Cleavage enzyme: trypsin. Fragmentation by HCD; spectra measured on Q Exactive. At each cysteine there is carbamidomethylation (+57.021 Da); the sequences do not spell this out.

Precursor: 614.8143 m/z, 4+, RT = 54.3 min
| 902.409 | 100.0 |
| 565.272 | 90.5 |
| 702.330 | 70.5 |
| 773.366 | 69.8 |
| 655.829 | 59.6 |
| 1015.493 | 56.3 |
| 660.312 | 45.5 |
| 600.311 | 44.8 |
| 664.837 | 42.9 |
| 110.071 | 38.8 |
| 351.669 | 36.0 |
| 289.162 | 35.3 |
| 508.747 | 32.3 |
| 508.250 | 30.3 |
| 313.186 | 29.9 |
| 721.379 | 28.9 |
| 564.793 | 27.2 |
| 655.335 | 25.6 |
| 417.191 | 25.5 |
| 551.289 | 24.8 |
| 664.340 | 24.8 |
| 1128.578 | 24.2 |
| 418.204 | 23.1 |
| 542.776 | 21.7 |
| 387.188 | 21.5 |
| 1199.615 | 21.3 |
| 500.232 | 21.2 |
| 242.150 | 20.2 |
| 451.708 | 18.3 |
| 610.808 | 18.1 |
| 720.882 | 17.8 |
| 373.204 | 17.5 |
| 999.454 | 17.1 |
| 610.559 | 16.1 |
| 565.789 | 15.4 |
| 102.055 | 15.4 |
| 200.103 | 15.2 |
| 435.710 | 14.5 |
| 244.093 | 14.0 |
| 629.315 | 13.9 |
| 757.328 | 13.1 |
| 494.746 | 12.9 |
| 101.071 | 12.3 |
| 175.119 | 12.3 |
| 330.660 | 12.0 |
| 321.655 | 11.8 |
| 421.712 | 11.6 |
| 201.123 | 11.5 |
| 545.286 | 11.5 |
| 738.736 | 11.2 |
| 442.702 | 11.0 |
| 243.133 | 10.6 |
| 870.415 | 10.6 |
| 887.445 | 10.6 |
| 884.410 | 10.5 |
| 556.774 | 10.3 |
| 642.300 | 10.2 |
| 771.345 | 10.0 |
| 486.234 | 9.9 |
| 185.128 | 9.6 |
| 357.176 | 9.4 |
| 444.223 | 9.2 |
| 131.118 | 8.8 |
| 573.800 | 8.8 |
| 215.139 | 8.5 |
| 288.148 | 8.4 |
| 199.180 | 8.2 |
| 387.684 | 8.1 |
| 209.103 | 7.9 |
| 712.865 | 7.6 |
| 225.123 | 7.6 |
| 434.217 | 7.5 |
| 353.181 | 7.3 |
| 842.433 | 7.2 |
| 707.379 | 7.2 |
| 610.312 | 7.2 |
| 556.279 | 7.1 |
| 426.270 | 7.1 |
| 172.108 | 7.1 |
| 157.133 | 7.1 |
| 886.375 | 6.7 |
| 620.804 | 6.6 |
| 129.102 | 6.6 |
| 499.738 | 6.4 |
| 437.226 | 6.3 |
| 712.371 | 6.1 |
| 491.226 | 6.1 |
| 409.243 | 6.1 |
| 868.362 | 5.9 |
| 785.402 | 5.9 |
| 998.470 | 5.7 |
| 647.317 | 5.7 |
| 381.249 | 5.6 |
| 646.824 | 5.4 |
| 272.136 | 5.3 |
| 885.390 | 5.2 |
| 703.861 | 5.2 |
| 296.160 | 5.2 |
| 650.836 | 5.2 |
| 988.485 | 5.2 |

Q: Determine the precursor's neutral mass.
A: M = (m/z − 1.00728) × 4 = 2455.228 Da.

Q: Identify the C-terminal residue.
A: Residue: arginine (R).

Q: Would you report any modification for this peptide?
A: No modification to report.

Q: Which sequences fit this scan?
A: RMEKDLNELQALIEAHFENR
Est. probability: 0.99
Could also be: none close

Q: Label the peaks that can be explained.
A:
m/z 101.071: Q immonium
m/z 102.055: E immonium
m/z 110.071: H immonium
m/z 157.133: int. AL-CO
m/z 172.108: int. QA-CO
m/z 175.119: y1
m/z 185.128: int. AL
m/z 200.103: int. QA
m/z 209.103: int. AH
m/z 215.139: int. EL-CO
m/z 225.123: int. EL-H2O
m/z 242.150: int. LQ
m/z 243.133: int. EL
m/z 244.093: int. NE
m/z 272.136: y2-NH3
m/z 288.148: b2
m/z 289.162: y2
m/z 313.186: int. LQA
m/z 321.655: b5-H2O++
m/z 330.660: b5++
m/z 351.669: y5++
m/z 357.176: int. LNE
m/z 387.188: y6++
m/z 417.191: b3
m/z 418.204: y3
m/z 426.270: int. LQAL
m/z 435.710: b7-NH3++
m/z 442.702: y7-H2O++
m/z 444.223: b7++
m/z 451.708: y7++
m/z 499.738: b8-H2O++
m/z 500.232: b8-NH3++
m/z 508.250: y8++
m/z 508.747: b8++
m/z 545.286: b4
m/z 556.279: b9-H2O++
m/z 556.774: b9-NH3++
m/z 564.793: y9++
m/z 565.272: y4
m/z 600.311: y10++
m/z 610.312: parent-H2O++++
m/z 610.559: parent-NH3++++
m/z 610.808: parent-NH3++++ M+1
m/z 620.804: b10-NH3++
m/z 629.315: b10++
m/z 642.300: b5-H2O
m/z 655.335: y11-H2O++
m/z 655.829: b11-H2O++
m/z 660.312: b5
m/z 664.340: y11++
m/z 664.837: b11++
m/z 702.330: y5
m/z 712.371: b12-H2O++
m/z 712.865: b12-NH3++
m/z 720.882: y12++
m/z 721.379: b12++
m/z 773.366: y6
m/z 785.402: y13++
m/z 842.433: b14++
m/z 870.415: b7-NH3
m/z 885.390: y7-NH3
m/z 887.445: b7
m/z 902.409: y7
m/z 998.470: b8-H2O
m/z 999.454: b8-NH3
m/z 1015.493: y8
m/z 1128.578: y9
m/z 1199.615: y10